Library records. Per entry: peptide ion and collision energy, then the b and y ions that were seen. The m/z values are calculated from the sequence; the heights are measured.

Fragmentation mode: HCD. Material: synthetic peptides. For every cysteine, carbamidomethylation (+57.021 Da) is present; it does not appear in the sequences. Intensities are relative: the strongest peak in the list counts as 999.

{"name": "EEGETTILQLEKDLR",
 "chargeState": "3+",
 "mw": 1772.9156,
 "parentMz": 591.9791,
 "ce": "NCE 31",
 "mz": [175.12,259.09,288.20,316.11,387.23,403.23,451.26,507.80,531.32,564.34,614.87,660.37,665.39,729.91,758.42,773.45,822.94,901.51,1014.59,1127.68],
 "rel_int": [94,106,253,8,32,74,148,472,117,415,566,195,999,92,570,272,51,241,259,49],
 "annotation": ["y1","b2","y2","b3","y6++","y3","y7++","y8++","y4","y9++","y10++","y5","y11++","y12++","y13++","y6","y14++","y7","y8","y9"]}

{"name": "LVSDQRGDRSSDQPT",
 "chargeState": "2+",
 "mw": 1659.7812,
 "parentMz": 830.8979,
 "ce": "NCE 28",
 "mz": [120.07,213.16,217.12,300.19,345.18,514.27,557.78,559.76,601.30,623.79,634.27,658.81,681.31,699.38,722.84,724.82,771.37,774.36,790.37,871.43,962.42,1027.53,1316.62],
 "rel_int": [11,24,100,3,48,16,12,11,12,538,4,999,18,15,125,22,26,7,99,89,22,6,33],
 "annotation": ["y1","b2","y2","b3","y3","b9++","b10++","y10++","b11++","y11++","y6","b12++","y12++","b6","b13++","y13++","b14++","y14++","y7","b8","y9","b9","b12"]}

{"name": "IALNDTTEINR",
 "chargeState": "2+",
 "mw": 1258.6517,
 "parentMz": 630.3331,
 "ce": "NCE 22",
 "mz": [175.12,185.13,289.16,298.21,402.25,412.26,481.73,527.28,531.29,538.27,573.79,628.33,632.34,729.38,733.38,848.41,858.42,962.45,971.50,1075.54,1085.55,1146.57],
 "rel_int": [53,537,177,228,126,113,41,120,123,999,214,56,269,14,265,300,48,532,37,336,19,118],
 "annotation": ["y1","b2","y2","b3","y3","b4","y8++","b5","y4","y9++","y10++","b6","y5","b7","y6","y7","b8","y8","b9","y9","b10","y10"]}

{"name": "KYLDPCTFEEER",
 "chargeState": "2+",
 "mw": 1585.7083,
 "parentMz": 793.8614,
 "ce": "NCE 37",
 "mz": [175.12,292.17,304.16,389.18,405.25,433.20,485.70,520.28,534.23,562.25,709.32,777.36,810.36,878.41,970.39,1067.45,1182.47,1283.56,1295.56,1458.62],
 "rel_int": [125,46,115,3,55,64,3,89,28,24,45,5,70,3,59,999,78,3,70,39],
 "annotation": ["y1","b2","y2","b6++","b3","y3","y7++","b4","y8++","y4","y5","b6","y6","b7","y7","y8","y9","b10","y10","y11"]}

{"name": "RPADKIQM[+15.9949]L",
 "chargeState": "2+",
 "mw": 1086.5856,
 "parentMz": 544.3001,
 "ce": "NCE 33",
 "mz": [132.10,254.16,279.14,341.21,405.24,407.20,440.23,466.25,478.75,520.28,568.32,648.37,681.40,763.40,809.46,931.49,956.50],
 "rel_int": [107,71,754,89,278,176,841,53,303,26,728,80,999,62,937,136,18],
 "annotation": ["y1","b2","y2","b6++","b7++","y3","b4","y8++","b8++","y4","b5","y5","b6","y6","b7","y8","b8"]}